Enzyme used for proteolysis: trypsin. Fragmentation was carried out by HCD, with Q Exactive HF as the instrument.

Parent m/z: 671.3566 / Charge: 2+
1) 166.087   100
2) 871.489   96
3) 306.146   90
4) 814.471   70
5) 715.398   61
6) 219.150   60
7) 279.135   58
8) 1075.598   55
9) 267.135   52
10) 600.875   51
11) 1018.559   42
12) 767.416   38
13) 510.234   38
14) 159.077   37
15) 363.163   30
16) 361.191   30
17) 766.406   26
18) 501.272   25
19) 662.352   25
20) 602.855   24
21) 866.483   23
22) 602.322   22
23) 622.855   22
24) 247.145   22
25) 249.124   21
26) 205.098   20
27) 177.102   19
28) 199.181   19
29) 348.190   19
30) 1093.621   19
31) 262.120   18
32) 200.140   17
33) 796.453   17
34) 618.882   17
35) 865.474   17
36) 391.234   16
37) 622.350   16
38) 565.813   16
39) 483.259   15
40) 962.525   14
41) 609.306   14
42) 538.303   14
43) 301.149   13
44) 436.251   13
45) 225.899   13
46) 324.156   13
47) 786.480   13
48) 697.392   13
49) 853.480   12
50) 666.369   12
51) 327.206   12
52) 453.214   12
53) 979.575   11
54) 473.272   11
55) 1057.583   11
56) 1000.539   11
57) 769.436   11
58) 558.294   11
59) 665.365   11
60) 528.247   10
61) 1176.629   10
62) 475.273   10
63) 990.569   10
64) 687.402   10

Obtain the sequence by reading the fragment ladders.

At charge 2+, a precursor m/z of 671.3566 gives a neutral mass of 1340.699 Da.

y ions read from the C-terminal end; the starting point is water plus a proton (19.018):
y1 166.087: +147.069 = F
y2 267.135: +101.048 = T
y3 324.156: +57.021 = G
y5 528.247: +204.091 = possibly F + G (order not shown)
Intact peptide (MH+) less the final y ion: 813.46 = a stretch of undetermined residues

b-ion ladder, read starting at the N-terminus, from a single proton (1.007):
b(n) 301.149: +300.142 = possibly H + Y, or N + W (order not shown)
b(n) 501.272: +200.123 = possibly L/I + S, or T + V (order not shown)
b(n) 602.322: +101.050 = T
b(n) 715.398: +113.076 = L/I
b(n) 814.471: +99.073 = V
b(n) 871.489: +57.018 = G
b(n) 1018.559: +147.070 = F
b(n) 1075.598: +57.039 = G
b(n) 1176.629: +101.031 = T
From the last b ion to the whole peptide (MH+, less water): 147.07 = F

The steps fix {300.142}{200.123}TLVGFGTF, where a mass stands for residues that they leave open. Each L may be isoleucine.

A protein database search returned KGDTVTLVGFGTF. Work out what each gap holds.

- KGD: calculated 300.143, observed 300.142
- TV: calculated 200.116, observed 200.123
The whole peptide comes to 1340.698 Da, against 1340.699 measured.

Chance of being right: 99%
Annotation: y1 166.09, y2 267.14, y3 324.16, y5 528.25, b3 301.15, b5 501.27, b6 602.32, b7 715.40, b8 814.47, b9 871.49, b9^2+ 436.25, b10 1018.56, b11 1075.60, b11^2+ 538.30, b12 1176.63, y2-H2O 249.12, y3-H2O 306.15, y4-H2O 453.21, y5-H2O 510.23, y6-H2O 609.31, b5-H2O 483.26, b7-H2O 697.39, b8-H2O 796.45, b9-H2O 853.48, b10-H2O 1000.54, b11-H2O 1057.58, a5 473.27, a7 687.40, a8 786.48, a10 990.57, precursor-H2O^2+ 662.35, int GT 159.08, int GF-CO 177.10, int GF 205.10, int GFG 262.12, int VGFG 361.19